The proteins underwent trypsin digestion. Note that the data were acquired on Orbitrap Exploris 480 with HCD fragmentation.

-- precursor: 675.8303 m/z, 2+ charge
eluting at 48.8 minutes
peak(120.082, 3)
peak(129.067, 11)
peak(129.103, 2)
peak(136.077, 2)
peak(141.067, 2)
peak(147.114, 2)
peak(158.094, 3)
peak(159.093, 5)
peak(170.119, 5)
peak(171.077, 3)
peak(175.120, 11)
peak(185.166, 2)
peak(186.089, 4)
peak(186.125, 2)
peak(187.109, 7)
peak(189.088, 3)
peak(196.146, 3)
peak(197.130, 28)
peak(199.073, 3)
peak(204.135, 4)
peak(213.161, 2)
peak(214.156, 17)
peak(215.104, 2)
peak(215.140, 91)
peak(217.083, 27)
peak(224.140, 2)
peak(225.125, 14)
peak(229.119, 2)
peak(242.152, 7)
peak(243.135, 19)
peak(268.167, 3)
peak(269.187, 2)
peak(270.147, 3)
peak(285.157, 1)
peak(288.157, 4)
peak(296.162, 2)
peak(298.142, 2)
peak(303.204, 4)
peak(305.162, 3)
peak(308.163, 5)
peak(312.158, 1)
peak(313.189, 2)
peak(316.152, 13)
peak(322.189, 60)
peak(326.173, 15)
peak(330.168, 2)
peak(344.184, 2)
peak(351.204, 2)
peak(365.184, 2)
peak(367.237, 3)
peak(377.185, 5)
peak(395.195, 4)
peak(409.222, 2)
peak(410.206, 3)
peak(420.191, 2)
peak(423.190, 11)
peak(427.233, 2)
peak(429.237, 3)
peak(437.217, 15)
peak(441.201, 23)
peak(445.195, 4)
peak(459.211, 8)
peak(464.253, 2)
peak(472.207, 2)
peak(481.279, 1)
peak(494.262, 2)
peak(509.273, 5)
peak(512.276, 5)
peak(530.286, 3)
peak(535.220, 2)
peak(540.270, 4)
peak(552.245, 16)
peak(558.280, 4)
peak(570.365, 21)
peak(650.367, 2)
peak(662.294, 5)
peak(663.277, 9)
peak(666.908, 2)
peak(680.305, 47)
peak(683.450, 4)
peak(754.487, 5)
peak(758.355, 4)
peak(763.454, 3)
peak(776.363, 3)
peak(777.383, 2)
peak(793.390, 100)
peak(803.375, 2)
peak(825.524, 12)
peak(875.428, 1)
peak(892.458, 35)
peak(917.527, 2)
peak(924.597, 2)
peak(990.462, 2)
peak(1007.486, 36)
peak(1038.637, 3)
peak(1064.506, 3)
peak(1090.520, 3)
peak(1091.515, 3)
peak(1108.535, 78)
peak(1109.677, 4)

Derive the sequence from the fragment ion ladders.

The precursor at m/z 675.8303 with charge 2+ has a neutral mass of 1349.646 Da.

y fragments, read from the C-terminus, starting with one water and one proton (19.018):
y1 175.120: +156.102 = R
y2 322.189: +147.069 = F
y3 437.217: +115.028 = D
y4 552.245: +115.028 = D
y5 680.305: +128.060 = Q
y6 793.390: +113.085 = L/I
y7 892.458: +99.068 = V
y8 1007.486: +115.028 = D
y9 1108.535: +101.049 = T
What is left from the last y ion to MH+: 242.12 = a gap that fits E + L/I, or K + N, or N + Q (order open)

b ions, from the N-terminus, starting at a proton (1.007):
b2 243.135: +242.128 = a gap that fits E + L/I, or K + N (order open)
b3 344.184: +101.049 = T
b4 459.211: +115.027 = D
b5 558.280: +99.069 = V

Partial sequence: [gap 242.128]TDVLQDDFR. Read L as L or I.

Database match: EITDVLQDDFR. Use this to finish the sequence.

Gap 242.128 -> EI (242.127)
Whole peptide: calculated 1349.646 Da, measured 1349.646.

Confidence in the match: 0.99
Peak labels:
175.120,y1
322.189,y2
437.217,y3
552.245,y4
680.305,y5
793.390,y6
892.458,y7
1007.486,y8
1108.535,y9
243.135,b2
344.184,b3
459.211,b4
558.280,b5
158.094,y1-NH3
305.162,y2-NH3
420.191,y3-NH3
535.220,y4-NH3
662.294,y5-H2O
663.277,y5-NH3
776.363,y6-NH3
875.428,y7-NH3
990.462,y8-NH3
1090.520,y9-H2O
1091.515,y9-NH3
225.125,b2-H2O
326.173,b3-H2O
441.201,b4-H2O
540.270,b5-H2O
215.140,a2
530.286,a5
185.166,VL-CO internal
187.109,DV-CO internal
189.088,TD-CO internal
199.073,TD-H2O internal
213.161,VL internal
214.156,LQ-CO internal
215.104,DV internal
217.083,TD internal
242.152,LQ internal
298.142,TDV-H2O internal
312.158,ITD-H2O internal
316.152,TDV internal
330.168,ITD internal
429.237,ITDV internal
472.207,LQDD internal
120.082,F immonium